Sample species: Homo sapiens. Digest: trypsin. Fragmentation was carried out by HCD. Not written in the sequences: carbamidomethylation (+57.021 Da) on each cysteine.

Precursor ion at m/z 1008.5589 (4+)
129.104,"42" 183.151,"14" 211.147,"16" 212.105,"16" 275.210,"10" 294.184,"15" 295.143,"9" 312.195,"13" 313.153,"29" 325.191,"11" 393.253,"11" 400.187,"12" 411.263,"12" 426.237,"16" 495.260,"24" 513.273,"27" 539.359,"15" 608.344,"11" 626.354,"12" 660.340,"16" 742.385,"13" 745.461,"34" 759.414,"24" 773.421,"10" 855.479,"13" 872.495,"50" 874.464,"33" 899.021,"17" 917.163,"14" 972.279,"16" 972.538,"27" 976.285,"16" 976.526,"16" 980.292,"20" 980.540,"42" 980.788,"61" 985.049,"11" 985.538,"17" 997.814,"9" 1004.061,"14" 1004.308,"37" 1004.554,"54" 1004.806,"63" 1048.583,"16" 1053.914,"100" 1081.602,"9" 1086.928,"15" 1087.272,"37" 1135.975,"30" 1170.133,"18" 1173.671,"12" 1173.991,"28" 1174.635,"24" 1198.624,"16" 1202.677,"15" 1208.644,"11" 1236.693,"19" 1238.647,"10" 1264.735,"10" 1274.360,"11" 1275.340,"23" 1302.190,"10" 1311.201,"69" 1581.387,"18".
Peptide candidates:
* IPNTSLFVPLTVKPQGPSADGDVGAELTRPLDKNEVKK	90%
Calculated mass: 4030.1739 Da
Share of listed intensity explained: 77%
Cleavages seen: 16 of 37
Taxon: Homo sapiens
Precursor neutral mass: 4030.206 Da
Assignments: y30^3 (1053.914), y25^2 (1311.201), prec-NH3^4 M+2 (1004.806), y37^4 M+2 (980.788), prec-NH3^4 M+1 (1004.554), b8 (872.495), y37^4 M+1 (980.540), y1-H2O (129.104), prec-NH3^4 (1004.308), y6 (745.461), y25^3 (874.464), y32^3 (1135.975), int(PNT) (313.153), b5 (513.273), b5-H2O (495.260), y37^4 (980.292), y22^2 (1170.133), y16^2 (899.021), b4 (426.237), b2 (211.147), int(PNTSLF) (660.340), y18-NH3^2 (976.526), y23^2 (1198.624), int(PN) (212.105), int(PLTVK) (539.359), y34^3 (1202.677), int(PLT-H2O) (294.184), y31^3 (1086.928), prec-H2O^4 (1004.061), y26^3 (917.163), a2 (183.151), int(PLT) (312.195), b8-NH3 (855.479), b6 (626.354), int(PNTS) (400.187), y33^3 (1173.671), int(VPLT) (411.263), y18^2 (985.049), y36^3 (1274.360), b6-H2O (608.344), b3 (325.191), y2 (275.210), b7 (773.421), y25-H2O^2 (1302.190), b12-H2O (1264.735), int(PNT-H2O) (295.143)